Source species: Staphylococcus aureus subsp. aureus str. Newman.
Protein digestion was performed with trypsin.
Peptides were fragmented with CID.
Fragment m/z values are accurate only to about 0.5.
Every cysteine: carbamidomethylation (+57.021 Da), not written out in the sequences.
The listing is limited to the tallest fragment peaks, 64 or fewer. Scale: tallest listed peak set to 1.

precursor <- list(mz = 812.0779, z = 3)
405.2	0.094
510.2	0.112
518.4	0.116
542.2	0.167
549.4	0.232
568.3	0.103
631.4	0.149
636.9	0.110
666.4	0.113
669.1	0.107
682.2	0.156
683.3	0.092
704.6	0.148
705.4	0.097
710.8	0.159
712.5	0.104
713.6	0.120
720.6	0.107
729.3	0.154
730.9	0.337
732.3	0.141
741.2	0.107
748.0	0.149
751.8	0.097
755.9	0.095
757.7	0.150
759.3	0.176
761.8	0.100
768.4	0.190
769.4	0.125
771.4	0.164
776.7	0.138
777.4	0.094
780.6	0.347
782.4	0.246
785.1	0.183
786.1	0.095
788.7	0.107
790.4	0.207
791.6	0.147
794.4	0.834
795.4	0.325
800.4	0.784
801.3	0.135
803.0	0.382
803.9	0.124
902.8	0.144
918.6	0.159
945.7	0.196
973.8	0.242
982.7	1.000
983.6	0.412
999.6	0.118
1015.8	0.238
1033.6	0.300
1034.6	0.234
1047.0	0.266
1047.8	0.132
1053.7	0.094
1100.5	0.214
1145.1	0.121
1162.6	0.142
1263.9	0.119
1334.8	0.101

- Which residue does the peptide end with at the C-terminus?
  Lysine, i.e. K.

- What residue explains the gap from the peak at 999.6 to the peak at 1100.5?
  The gap amounts to 100.9; the matching residue is threonine (T) at residue mass 101.0.

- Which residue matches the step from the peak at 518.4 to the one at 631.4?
  The step is 113.0; leucine or isoleucine (L/I) has residue mass 113.1 and matches it.

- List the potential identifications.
  ENVKPSTDKTATEDTSVILEEK, 0.99

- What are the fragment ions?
  y3: 405.2
y4: 518.4
b5: 568.3
y5: 631.4
b12++: 636.9
y6-H2O: 712.5
y14++: 782.4
b15-H2O++ or y7-NH3: 800.4
b17++: 902.8
y8: 918.6
y18++: 982.7
b9: 999.6
b19++: 1015.8
y9: 1033.6
y9 13C: 1034.6
y19++: 1047.0
b10: 1100.5
y10: 1162.6
y12: 1334.8

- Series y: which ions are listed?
  y3, y4, y5, y8, y9, y10, y12, y14, y18 and y19.

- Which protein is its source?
  Serine-aspartate repeat-containing protein E (sdrE, O86489), residues 134 to 155.

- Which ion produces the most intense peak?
  What appears at m/z 982.7 is y18++, namely the last 18 residues (PSTDKTATEDTSVILEEK), charge 2+.